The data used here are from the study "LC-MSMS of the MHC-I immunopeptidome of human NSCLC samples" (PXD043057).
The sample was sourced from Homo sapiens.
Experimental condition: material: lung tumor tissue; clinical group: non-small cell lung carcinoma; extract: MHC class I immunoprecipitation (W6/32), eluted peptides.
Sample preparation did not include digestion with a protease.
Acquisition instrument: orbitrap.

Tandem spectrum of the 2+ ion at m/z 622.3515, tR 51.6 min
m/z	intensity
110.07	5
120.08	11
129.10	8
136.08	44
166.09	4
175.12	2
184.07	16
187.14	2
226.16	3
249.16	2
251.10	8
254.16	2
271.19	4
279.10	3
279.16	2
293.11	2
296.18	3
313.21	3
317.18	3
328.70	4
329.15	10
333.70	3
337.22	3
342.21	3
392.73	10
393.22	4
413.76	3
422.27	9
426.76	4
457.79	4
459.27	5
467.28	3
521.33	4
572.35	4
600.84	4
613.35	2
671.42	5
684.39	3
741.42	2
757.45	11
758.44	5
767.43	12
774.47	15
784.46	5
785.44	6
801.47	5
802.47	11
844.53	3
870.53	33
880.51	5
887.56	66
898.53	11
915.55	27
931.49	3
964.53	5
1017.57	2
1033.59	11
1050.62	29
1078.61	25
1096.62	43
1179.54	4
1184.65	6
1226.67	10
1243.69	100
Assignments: Imm-F 120.08 | Imm-Y 136.08 | y1 166.09 | b2-NH3 296.18 | b2 313.21 | y2 329.15 | b5-H2O^2 342.21 | b6-H2O^2 392.73 | b6-NH3^2 393.22 | b4-NH3 521.33 | precursor-H2O^2 613.35 | b5-NH3 684.39 | a6 774.47 | b6-H2O 784.46 | b6-NH3 785.44 | b6 802.47 | a7 887.56 | b7-NH3 898.53 | b7 915.55 | y7 931.49 | a8 1050.62 | b8 1078.61 | precursor 1243.69
Plausible peptides:
1. RRPKYTIYF, 99%
PTMs: none | Elemental formula: C60H90N16O13 | Precursor error: +0.9 ppm | Intensity explained: 60% | Cleavages seen: 4 of 8 | Organism: Homo sapiens | Observed mass: 1242.688 Da